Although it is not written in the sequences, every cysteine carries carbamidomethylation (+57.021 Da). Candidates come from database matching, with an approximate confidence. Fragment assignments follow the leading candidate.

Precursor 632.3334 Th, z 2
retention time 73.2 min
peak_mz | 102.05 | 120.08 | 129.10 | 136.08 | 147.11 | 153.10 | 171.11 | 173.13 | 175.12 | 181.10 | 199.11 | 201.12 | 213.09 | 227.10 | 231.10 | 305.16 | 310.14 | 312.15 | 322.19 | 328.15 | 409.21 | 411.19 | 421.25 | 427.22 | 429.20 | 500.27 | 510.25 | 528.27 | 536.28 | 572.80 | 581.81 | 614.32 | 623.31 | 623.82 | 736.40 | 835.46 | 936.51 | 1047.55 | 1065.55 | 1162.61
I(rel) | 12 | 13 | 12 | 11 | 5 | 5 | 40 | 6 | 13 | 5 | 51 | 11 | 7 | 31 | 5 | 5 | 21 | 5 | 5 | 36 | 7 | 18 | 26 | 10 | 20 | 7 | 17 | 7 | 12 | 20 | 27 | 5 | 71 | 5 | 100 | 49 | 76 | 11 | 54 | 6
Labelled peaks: 102.05 (imm(E)), 120.08 (imm(F)), 171.11 (a2), 173.13 (internal TV-CO), 175.12 (y1), 181.10 (b2-H2O), 199.11 (b2), 201.12 (internal TV), 213.09 (internal ET-H2O), 227.10 (internal PE), 231.10 (internal ET), 305.16 (y2-NH3), 310.14 (b3-H2O), 322.19 (y2), 328.15 (b3), 411.19 (b4-H2O), 421.25 (y3), 427.22 (internal PETV), 429.20 (b4), 500.27 (a5), 510.25 (b5-H2O), 528.27 (b5), 536.28 (y4), 572.80 (y10-H2O++), 581.81 (y10++), 623.31 (y5), 736.40 (y6), 835.46 (y7), 936.51 (y8), 1047.55 (y9-H2O), 1065.55 (y9), 1162.61 (y10)
Best hit: TPETVISDVFR (99%)
Modifications: none
Formula: C56H90N14O19
Explained intensity: 93%
Taxon: Nasonia vitripennis
Observed mass: 1262.652 Da
Order not fixed by the main ion series: none

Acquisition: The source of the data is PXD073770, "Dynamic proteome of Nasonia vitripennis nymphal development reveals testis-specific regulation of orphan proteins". Source species: Nasonia vitripennis. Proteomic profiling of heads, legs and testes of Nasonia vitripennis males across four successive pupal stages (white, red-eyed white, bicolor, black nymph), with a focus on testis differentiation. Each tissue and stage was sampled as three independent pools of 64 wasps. The digesting enzyme was trypsin. Instrument of acquisition: Q Exactive HF.